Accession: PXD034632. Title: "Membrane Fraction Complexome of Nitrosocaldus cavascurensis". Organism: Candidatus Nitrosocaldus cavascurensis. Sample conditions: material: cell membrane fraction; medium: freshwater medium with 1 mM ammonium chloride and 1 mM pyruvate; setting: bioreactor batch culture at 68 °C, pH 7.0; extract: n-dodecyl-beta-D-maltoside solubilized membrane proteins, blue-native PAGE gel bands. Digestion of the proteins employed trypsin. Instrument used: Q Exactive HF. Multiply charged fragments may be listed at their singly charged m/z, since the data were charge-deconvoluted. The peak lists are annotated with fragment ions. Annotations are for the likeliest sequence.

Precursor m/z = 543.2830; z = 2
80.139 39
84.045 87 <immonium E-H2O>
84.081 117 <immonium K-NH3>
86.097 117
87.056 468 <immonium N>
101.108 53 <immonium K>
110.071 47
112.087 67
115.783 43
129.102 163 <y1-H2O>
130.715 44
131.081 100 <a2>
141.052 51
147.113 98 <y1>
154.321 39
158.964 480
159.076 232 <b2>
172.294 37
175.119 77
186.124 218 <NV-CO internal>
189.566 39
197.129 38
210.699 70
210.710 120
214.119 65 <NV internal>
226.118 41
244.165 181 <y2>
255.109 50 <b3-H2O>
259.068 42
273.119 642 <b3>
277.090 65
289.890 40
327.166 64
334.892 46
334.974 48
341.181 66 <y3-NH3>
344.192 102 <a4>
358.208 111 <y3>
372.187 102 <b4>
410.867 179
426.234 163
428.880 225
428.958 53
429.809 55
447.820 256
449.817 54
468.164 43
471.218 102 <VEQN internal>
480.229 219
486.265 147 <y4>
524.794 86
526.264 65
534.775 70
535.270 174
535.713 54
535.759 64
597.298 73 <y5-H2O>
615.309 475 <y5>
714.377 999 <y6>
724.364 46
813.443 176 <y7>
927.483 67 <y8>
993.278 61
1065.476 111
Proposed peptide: TGNVVEQNPK
ID confidence: 99%
Mods: none; Elemental formula: C45H76N14O17; Explained intensity: 57%; Bonds covered: 8 of 9; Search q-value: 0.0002; Source protein: Elongation factor 1-alpha (tuf, A0A2K5AQS1); Precursor neutral mass: 1084.551 Da; Stretches of unproven order: T1-G2